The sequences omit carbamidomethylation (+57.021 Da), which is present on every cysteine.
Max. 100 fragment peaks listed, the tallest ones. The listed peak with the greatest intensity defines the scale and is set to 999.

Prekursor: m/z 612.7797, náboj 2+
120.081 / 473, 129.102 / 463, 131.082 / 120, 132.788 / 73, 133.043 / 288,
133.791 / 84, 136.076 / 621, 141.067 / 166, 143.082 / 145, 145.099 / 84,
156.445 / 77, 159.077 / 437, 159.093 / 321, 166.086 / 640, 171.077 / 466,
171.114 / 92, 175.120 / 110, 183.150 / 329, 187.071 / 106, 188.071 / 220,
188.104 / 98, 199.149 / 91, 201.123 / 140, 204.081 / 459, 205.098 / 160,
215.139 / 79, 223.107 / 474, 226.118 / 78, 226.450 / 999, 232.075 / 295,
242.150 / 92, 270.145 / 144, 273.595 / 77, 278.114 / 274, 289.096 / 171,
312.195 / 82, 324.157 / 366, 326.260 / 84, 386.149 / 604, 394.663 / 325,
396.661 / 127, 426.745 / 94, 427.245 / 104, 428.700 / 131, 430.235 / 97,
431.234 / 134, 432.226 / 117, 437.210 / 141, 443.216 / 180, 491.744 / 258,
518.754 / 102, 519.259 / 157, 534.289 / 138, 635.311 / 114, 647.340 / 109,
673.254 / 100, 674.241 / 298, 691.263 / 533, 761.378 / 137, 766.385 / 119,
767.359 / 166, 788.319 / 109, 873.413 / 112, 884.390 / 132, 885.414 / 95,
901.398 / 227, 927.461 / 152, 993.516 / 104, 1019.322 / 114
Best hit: CAGCKNPITGF (very high, 99%)
Chemical formula: C51H81N15O16S2; Theoretical neutral mass: 1223.5427 Da; Mass error: +1.7 ppm; Bonds covered: 7 of 10; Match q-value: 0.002; Neutral mass: 1223.545 Da; Peptide ends: one end was not made by the enzyme; Order not shown by the fragments: C1-A2, C4-N6
Ions assigned: 120.081 -> imm F, 133.043 -> a1, 166.086 -> y1, 204.081 -> a2, 205.098 -> y2-H2O, 223.107 -> y2, 232.075 -> b2, 289.096 -> b3, 324.157 -> y3, 386.149 -> b7-NH3++, 394.663 -> b7++, 534.289 -> y5, 673.254 -> b6-H2O, 674.241 -> b6-NH3, 691.263 -> b6, 788.319 -> b7, 901.398 -> b8

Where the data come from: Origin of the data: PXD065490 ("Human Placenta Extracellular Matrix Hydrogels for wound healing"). Sample: Homo sapiens. Conditions of this sample: material: decellularized placental extracellular matrix. enzyme=trypsin. The peptides were measured on Orbitrap Exploris 480.